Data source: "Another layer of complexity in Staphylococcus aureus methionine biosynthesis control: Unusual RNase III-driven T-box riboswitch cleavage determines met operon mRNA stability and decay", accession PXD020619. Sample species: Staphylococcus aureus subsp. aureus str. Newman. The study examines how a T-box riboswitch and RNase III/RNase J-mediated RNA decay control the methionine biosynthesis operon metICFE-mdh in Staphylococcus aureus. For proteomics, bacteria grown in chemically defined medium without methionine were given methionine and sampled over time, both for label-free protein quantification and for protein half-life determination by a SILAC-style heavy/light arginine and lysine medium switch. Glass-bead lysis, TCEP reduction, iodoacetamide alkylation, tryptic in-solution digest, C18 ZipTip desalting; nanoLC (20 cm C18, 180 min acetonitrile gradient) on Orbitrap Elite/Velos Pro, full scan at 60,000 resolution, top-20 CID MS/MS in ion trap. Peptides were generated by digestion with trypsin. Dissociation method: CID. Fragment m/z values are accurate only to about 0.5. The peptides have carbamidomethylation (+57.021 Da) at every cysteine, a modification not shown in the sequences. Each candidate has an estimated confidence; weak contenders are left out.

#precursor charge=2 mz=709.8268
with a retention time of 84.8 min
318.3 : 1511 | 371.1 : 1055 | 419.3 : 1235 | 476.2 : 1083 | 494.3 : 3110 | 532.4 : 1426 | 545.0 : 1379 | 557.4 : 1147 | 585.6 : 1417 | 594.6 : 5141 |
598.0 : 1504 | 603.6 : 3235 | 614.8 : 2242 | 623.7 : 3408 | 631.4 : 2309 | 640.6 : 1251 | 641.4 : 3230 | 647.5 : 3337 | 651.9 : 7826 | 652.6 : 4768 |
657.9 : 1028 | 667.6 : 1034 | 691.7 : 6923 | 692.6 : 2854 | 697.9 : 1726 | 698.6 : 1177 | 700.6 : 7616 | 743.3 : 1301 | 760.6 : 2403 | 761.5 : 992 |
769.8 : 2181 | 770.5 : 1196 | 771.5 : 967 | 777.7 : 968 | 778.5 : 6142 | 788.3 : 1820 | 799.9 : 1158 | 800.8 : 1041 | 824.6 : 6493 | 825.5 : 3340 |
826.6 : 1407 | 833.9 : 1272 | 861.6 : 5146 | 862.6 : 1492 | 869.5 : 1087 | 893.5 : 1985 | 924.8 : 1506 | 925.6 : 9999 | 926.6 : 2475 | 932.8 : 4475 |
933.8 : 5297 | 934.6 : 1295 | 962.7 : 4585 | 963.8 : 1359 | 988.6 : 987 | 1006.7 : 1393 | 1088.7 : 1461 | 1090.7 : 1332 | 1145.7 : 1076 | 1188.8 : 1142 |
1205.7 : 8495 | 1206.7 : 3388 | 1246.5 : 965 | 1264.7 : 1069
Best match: GDTGYFFNQAYK(+8)
Conf.: 0.99
Formula: C60[13C]6H87N13[15N]2O20
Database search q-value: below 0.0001
Source protein: ABC transporter, substrate-binding protein (NWMN_0173, A0A0H3KDN6)
Residues whose order the peaks leave open: G1-T3, N8-A10
Identified fragments: 318.3 -> y2, 631.4 -> y5, 778.5 -> y6, 925.6 -> y7, 1088.7 -> y8, 545.0 -> y8(2+), 1145.7 -> y9, 494.3 -> b5, 641.4 -> b6, 788.3 -> b7, 1264.7 -> b11, 476.2 -> b5-H2O, 770.5 -> b7-H2O, 700.6 -> precursor-H2O(2+), 926.6 -> y7 isotope